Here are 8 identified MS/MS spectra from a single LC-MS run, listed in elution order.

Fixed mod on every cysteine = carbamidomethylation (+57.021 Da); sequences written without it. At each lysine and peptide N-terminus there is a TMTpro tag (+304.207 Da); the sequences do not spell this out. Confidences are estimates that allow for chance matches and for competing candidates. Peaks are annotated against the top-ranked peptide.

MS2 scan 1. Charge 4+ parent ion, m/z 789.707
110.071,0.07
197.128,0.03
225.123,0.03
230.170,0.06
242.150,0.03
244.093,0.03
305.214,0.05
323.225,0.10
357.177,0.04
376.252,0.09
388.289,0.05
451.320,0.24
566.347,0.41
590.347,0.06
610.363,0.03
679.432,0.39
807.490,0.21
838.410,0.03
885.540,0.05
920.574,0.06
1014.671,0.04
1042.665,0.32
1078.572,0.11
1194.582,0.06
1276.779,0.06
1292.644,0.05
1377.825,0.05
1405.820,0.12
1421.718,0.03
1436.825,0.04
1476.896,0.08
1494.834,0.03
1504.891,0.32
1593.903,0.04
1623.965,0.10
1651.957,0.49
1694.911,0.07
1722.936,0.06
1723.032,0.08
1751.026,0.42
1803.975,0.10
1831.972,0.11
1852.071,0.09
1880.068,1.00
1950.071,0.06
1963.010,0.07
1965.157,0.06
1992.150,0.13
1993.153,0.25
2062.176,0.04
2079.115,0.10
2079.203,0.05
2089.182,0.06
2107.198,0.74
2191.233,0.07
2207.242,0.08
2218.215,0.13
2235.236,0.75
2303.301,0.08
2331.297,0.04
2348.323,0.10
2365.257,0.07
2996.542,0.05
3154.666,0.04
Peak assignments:
451.320  y1 +K
566.347  y2 +D
679.432  y3 +L
807.490  y4 +Q
920.574  y5 +L
376.252  b1 +A
610.363  b3 +PH
1042.665  b4 +K
1276.779  b6 +PH
1405.820  b7 +E
1504.891  b8 +V
1651.957  b9 +F
1751.026  b10 +V
1880.068  b11 +E
1993.153  b12 +L
2107.198  b13 +N
2089.182  b13-H2O
2218.215  b14-H2O
2331.297  b15-H2O
1014.671  a4
1377.825  a7
1476.896  a8
1623.965  a9
1723.032  a10
1852.071  a11
1965.157  a12
2079.203  a13
242.150  internal-LQ
244.093  internal-NE
357.177  internal-ELN
110.071  imm(H)
305.214  cleaved tag
Possible identities: {"APHKPHEVFVELNELQLDK": 0.99}

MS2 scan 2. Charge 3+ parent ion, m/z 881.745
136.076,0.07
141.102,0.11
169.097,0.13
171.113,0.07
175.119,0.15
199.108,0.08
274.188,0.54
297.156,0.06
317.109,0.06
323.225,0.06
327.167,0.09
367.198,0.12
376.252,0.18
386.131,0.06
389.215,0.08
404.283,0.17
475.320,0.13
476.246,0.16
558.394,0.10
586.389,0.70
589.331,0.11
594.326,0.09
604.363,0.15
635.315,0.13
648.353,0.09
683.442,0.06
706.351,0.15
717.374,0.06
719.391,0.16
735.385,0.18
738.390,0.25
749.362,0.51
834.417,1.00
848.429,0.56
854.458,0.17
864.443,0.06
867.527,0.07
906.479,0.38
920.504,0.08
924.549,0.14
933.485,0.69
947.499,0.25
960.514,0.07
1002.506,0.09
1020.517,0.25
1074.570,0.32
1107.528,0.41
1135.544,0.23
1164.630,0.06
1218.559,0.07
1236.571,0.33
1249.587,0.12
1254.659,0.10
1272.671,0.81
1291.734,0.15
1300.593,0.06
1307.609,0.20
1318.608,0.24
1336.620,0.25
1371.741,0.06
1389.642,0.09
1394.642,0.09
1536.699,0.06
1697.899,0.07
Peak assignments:
175.119  y1 +R
274.188  y2 +V
389.215  y3 +D
476.246  y4 +S
589.331  y5 +L
749.362  y6 +C
848.429  y7 +V
947.499  y8 +V
1107.528  y9 +C
1236.571  y10 +E
1307.609  y11 +A
1394.642  y12 +S
404.283  b1 +V
475.320  b2 +A
604.363  b3 +E
719.391  b4 +D
834.417  b5 +D
933.485  b6 +V
1020.517  b7 +S
1135.544  b8 +D
1249.587  b9 +N
1336.620  b10 +S
1536.699  b12 +AE
1218.559  y10-H2O
1002.506  b7-H2O
1318.608  b10-H2O
1389.642  b11-H2O
317.109  internal-SDN
Possible identities: {"VAEDDVSDNSAECVVCLSDVR": 0.99}
Likely also present: APLPPSGPAQAPAPTPAPTQVPTPAPAPASGPGPR [z=4] - b3 586.389, b4 683.442, y8 738.390, b6 867.527, y10 906.479, b7 924.549, y12 1074.570, y14 1272.671, b11 1291.734, y15 1371.741, y18 1697.899

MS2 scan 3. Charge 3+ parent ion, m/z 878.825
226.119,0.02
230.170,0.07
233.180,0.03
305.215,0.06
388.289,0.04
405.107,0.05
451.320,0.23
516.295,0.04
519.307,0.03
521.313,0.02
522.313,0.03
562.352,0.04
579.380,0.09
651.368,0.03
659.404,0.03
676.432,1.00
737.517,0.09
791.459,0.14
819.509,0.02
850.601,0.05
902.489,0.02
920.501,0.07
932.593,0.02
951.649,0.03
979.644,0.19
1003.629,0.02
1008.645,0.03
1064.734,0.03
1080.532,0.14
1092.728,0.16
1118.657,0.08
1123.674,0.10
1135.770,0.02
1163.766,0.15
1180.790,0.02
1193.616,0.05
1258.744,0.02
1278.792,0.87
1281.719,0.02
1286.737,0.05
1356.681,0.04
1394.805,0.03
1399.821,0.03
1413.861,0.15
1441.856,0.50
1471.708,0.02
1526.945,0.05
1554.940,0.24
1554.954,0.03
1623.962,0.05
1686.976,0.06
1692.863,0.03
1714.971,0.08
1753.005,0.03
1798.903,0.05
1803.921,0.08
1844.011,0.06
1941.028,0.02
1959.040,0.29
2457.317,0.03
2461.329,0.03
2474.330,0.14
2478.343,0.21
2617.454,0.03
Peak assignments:
451.320  y1 +K
579.380  y2 +Q
676.432  y3 +P
791.459  y4 +D
920.501  y5 +E
1080.532  y6 +C
1193.616  y7 +L
1356.681  y8 +Y
1471.708  y9 +D
737.517  b1 +K
850.601  b2 +L
979.644  b3 +E
1092.728  b4 +L
1163.766  b5 +A
1278.792  b6 +D
1441.856  b7 +Y
1554.940  b8 +L
1714.971  b9 +C
1844.011  b10 +E
1959.040  b11 +D
562.352  y2-NH3
659.404  y3-NH3
902.489  y5-H2O
1941.028  b11-H2O
951.649  a3
1064.734  a4
1135.770  a5
1413.861  a7
1526.945  a8
1686.976  a9
226.119  internal-PQ
405.107  internal-CED
305.215  cleaved tag
Possible identities: {"KLELADYLCEDPQK": 0.99}

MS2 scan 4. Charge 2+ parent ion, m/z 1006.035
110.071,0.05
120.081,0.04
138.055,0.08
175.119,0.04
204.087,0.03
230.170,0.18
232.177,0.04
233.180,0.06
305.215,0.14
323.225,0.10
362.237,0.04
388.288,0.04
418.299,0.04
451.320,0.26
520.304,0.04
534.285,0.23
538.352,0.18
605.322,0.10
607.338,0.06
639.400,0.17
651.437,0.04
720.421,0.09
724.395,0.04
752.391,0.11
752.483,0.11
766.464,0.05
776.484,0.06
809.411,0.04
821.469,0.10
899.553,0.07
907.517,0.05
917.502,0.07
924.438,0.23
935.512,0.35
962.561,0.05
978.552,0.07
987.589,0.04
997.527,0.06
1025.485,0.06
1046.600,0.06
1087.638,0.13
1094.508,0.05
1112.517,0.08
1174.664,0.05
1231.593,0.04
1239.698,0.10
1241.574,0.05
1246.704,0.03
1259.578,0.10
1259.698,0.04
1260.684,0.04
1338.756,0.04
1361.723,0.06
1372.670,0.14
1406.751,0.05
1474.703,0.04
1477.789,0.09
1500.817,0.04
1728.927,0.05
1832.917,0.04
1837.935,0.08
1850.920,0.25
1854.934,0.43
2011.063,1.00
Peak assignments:
451.320  y1 +K
538.352  y2 +S
639.400  y3 +T
752.483  y4 +L
899.553  y5 +F
1087.638  y7 +TS
1406.751  y10 +FGD
1477.789  y11 +A
362.237  b1 +G
534.285  b3 +GD
605.322  b4 +A
752.391  b5 +F
809.411  b6 +G
924.438  b7 +D
1025.485  b8 +T
1112.517  b9 +S
1259.578  b10 +F
1372.670  b11 +L
1094.508  b9-H2O
1241.574  b10-H2O
724.395  a5
1231.593  a10
997.527  parent-NH3^2
2011.063  parent
120.081  imm(F)
305.215  cleaved tag
Possible identities: {"GGDAFGDTSFLTSK": 0.99}

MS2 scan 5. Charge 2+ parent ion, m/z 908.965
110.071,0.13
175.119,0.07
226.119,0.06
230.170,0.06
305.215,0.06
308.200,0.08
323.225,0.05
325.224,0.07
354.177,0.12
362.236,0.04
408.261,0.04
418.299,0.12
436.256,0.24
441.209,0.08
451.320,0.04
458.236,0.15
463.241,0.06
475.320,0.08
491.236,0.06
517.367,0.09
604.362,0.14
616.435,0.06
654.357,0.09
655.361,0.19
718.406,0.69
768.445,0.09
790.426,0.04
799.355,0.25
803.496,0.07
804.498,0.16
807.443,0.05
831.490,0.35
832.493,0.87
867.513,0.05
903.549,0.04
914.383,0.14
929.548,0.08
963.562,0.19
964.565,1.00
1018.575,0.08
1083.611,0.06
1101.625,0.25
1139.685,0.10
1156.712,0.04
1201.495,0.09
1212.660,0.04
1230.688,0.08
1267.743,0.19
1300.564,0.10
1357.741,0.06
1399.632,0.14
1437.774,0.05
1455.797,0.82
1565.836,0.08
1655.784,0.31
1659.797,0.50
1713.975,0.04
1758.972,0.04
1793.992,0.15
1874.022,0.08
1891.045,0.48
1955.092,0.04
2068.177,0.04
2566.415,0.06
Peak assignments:
175.119  y1 +R
799.355  y6
914.383  y7 +D
1201.495  y10 +TAD
1300.564  y11 +V
1399.632  y12 +V
418.299  b1 +L
517.367  b2 +V
616.435  b3 +V
903.549  b6 +TAD
1018.575  b7 +D
305.215  cleaved tag
Possible identities: {"LVVTADDFGYCPR": 0.90}

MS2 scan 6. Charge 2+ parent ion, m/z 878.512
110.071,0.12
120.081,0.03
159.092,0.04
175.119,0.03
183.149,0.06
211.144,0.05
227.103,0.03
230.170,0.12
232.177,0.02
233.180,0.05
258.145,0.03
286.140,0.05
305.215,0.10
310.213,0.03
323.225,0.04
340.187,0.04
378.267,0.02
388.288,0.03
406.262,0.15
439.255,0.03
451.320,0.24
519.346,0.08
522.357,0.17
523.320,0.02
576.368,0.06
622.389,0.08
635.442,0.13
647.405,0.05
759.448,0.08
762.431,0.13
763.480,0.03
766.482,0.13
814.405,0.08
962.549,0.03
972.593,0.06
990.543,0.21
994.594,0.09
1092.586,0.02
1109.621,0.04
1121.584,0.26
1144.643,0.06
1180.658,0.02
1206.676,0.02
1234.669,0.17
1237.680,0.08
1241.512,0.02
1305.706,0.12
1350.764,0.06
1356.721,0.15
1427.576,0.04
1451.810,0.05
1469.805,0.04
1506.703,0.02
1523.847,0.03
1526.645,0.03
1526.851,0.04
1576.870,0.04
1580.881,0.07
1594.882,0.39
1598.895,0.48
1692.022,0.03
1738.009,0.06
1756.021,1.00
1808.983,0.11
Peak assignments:
451.320  y1 +K
522.357  y2 +A
635.442  y3 +L
766.482  y4 +M
994.594  y6 +DI
1109.621  y7 +D
1180.658  y8 +A
1237.680  y9 +G
1350.764  y10 +L
406.262  b1 +T
519.346  b2 +L
576.368  b3 +G
647.405  b4 +A
762.431  b5 +D
990.543  b7 +DI
1121.584  b8 +M
1234.669  b9 +L
1305.706  b10 +A
1092.586  y7-NH3
378.267  a1
962.549  a7
1206.676  a9
1756.021  parent
305.215  cleaved tag
Possible identities: {"TLGADDIMLAK": 0.99}
Likely also present: AFVHWYVGEGMEEGEFSEAR [z=3] - y1 175.119, b2 523.320, b3 622.389, b4 759.448, y11 1241.512, y13 1427.576, y14 1526.645

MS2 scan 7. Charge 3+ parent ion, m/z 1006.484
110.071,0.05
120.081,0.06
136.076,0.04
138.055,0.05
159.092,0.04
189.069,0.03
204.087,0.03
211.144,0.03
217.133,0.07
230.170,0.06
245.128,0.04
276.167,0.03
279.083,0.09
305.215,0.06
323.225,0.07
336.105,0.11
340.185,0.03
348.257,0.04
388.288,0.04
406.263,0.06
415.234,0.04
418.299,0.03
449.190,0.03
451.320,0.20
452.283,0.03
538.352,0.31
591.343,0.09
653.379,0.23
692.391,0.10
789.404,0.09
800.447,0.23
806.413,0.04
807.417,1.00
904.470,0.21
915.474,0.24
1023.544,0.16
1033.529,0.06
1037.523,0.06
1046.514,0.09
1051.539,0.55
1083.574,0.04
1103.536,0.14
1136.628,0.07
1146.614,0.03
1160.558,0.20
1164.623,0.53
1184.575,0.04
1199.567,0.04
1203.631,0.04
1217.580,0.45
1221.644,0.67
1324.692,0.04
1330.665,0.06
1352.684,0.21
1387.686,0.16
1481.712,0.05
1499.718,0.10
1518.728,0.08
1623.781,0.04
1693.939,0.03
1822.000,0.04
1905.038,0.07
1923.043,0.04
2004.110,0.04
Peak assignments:
451.320  y1 +K
538.352  y2 +S
653.379  y3 +D
800.447  y4 +F
915.474  y5 +D
1046.514  y6 +M
1103.536  y7 +G
1160.558  y8 +G
1217.580  y9 +G
1330.665  y10 +L
1387.686  y11 +G
1518.728  y12 +M
406.263  b1 +T
591.343  b3 +GQ
692.391  b4 +T
807.417  b5 +D
904.470  b6 +P
1051.539  b7 +F
1164.623  b8 +L
1221.644  b9 +G
1352.684  b10 +M
1499.718  b11 +M(ox)
1199.567  y9-H2O
789.404  b5-H2O
1033.529  b7-H2O
1146.614  b8-H2O
1203.631  b9-H2O
1481.712  b11-H2O
1623.781  b13-CH4SO
1023.544  a7
1136.628  a8
1324.692  a10
189.069  internal-GM
217.133  internal-PF-CO
245.128  internal-PF
279.083  internal-MM(ox)
336.105  internal-GMM(ox)
415.234  internal-PFLG
449.190  internal-LGMM(ox)
120.081  imm(F)
305.215  cleaved tag
Possible identities: {"TGQTDPFLGMM(ox)MGLGGGMDFDSK": 0.95}

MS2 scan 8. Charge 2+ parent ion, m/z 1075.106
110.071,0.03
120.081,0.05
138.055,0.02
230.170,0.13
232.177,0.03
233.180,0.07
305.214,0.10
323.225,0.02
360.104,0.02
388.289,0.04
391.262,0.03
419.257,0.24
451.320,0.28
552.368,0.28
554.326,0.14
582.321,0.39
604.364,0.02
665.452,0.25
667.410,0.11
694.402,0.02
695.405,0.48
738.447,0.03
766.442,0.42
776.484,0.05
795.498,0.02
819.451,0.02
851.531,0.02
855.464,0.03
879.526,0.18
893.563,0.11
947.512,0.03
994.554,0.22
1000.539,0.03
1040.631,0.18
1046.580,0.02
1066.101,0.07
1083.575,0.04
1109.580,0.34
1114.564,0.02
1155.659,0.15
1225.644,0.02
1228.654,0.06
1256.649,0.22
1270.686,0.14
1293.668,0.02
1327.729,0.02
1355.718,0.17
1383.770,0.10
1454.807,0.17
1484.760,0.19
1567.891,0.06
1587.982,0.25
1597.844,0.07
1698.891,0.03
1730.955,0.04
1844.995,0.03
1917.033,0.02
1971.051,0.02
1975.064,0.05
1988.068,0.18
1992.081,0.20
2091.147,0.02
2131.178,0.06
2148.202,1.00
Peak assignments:
451.320  y1 +K
552.368  y2 +T
665.452  y3 +L
893.563  y5 +VE
1040.631  y6 +F
1155.659  y7 +D
1270.686  y8 +D
1383.770  y9 +L
1454.807  y10 +A
1567.891  y11 +I
1730.955  y12 +Y
419.257  b1 +N
582.321  b2 +Y
695.405  b3 +I
766.442  b4 +A
879.526  b5 +L
994.554  b6 +D
1109.580  b7 +D
1256.649  b8 +F
1355.718  b9 +V
1484.760  b10 +E
1597.844  b11 +L
1698.891  b12 +T
776.484  y4-H2O
391.262  a1
554.326  a2
667.410  a3
738.447  a4
851.531  a5
1228.654  a8
1327.729  a9
1066.101  parent-H2O^2
120.081  imm(F)
305.214  cleaved tag
Possible identities: {"NYIALDDFVELTK": 0.99}

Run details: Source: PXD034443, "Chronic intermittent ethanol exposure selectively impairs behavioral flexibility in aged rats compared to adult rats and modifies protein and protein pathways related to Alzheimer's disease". The analysed material came from Rattus norvegicus. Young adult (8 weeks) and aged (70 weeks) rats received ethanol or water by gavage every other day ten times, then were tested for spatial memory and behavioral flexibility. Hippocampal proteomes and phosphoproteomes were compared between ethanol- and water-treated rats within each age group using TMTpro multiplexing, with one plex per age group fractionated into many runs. Conditions of this sample: material: hippocampus; time: young adult (8 weeks old at start); tmt mix: ethanol gavage and water gavage rats; fraction: 4. Digestion of the proteins employed trypsin. Acquisition was done on Q Exactive HF.